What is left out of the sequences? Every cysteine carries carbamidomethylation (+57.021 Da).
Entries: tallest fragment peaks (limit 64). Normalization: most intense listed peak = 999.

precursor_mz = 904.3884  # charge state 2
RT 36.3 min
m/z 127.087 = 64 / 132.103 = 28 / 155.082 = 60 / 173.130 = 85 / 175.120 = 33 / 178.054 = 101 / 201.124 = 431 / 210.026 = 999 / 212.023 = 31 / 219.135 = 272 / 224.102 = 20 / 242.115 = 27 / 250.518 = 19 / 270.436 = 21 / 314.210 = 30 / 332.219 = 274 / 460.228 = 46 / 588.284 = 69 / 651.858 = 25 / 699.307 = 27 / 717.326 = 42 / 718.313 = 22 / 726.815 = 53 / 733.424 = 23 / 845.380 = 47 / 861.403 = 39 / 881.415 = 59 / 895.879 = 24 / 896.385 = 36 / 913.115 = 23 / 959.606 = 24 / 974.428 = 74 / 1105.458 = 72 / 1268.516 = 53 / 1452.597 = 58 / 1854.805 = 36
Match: GPSGGPSYMEQEGANGNR
Assignment confidence: 0.99
Modified residues: none; Molecular formula: C72H110N24O29S; Calculated monoisotopic mass: 1806.7591 Da; Precursor mass error: +1.7 ppm; Backbone bonds with an ion: 11 of 17; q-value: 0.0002; Neutral mass: 1806.762 Da
Assignments:
m/z 127.087: a2
m/z 155.082: b2
m/z 175.120: y1
m/z 224.102: b3-H2O
m/z 242.115: b3
m/z 460.228: y4
m/z 588.284: y6
m/z 699.307: y7-H2O
m/z 717.326: y7
m/z 718.313: y13-NH3(2+)
m/z 726.815: y13(2+)
m/z 845.380: y8
m/z 895.879: prec-NH3(2+)
m/z 896.385: prec-NH3(2+) 13C
m/z 974.428: y9
m/z 1105.458: y10
m/z 1268.516: y11
m/z 1452.597: y13

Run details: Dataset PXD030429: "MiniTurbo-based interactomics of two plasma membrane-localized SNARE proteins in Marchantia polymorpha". Origin (species): Marchantia polymorpha. The digesting enzyme was trypsin. MS instrument: Q Exactive | fragmentation: HCD.